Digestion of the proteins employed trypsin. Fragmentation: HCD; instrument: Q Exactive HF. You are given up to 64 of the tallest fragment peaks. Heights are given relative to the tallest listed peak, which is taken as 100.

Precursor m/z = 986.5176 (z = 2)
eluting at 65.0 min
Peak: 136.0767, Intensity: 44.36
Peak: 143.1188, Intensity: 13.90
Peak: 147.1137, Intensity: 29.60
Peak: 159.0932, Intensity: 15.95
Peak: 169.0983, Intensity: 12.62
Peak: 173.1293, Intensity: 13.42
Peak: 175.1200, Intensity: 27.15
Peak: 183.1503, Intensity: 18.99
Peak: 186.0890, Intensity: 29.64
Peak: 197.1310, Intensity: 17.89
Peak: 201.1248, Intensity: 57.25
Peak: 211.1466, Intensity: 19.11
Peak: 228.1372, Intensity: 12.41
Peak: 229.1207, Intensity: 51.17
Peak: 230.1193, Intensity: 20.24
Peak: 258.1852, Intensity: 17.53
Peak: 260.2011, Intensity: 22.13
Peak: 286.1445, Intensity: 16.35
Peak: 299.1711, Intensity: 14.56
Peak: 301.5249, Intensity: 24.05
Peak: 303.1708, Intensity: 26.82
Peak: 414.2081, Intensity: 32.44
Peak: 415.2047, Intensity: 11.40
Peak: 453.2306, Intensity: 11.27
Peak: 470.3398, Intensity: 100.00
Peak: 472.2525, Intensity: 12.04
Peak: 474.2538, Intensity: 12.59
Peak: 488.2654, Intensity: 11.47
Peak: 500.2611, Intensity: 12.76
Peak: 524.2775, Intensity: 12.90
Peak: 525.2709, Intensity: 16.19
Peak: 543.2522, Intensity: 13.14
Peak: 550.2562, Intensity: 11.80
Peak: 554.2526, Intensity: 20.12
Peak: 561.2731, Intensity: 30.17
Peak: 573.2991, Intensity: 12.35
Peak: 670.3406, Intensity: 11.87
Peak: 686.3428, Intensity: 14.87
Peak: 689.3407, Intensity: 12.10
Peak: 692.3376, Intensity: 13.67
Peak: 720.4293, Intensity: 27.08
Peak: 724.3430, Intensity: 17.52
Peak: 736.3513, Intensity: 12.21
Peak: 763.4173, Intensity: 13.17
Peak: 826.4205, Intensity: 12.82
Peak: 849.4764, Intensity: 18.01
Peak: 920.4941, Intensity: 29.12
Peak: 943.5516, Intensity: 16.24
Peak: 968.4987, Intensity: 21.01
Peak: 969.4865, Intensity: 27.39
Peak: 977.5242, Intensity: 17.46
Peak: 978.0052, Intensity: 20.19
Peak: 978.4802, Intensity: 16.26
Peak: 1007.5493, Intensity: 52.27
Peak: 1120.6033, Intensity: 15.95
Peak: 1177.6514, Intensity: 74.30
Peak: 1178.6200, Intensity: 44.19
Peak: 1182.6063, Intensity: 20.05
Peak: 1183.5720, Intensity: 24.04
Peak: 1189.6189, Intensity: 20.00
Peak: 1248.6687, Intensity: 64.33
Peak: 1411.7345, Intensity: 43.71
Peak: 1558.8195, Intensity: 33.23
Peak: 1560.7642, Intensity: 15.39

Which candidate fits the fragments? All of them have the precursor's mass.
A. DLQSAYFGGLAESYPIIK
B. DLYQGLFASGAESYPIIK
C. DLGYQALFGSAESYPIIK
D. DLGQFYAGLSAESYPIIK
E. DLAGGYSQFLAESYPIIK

Pick D, DLGQFYAGLSAESYPIIK.

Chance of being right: 0.99
Assigned peaks: {"470.3398": "y4", "1177.6514": "y11", "1248.6687": "y12", "201.1248": "a2", "1007.5493": "y9", "229.1207": "b2", "136.0767": "immonium Y", "1411.7345": "y13", "1558.8195": "y14", "414.2081": "b4", "561.2731": "b5", "186.0890": "int(GQ)", "147.1137": "y1", "920.4941": "y8", "720.4293": "y6", "260.2011": "y2", "978.0052": "parent-NH3^2", "211.1466": "int(PI)", "183.1503": "int(PI-CO)", "849.4764": "y7", "724.3430": "b6", "977.5242": "parent-H2O^2", "286.1445": "b3", "1120.6033": "y10", "299.1711": "int(LGQ)", "543.2522": "b5-H2O"}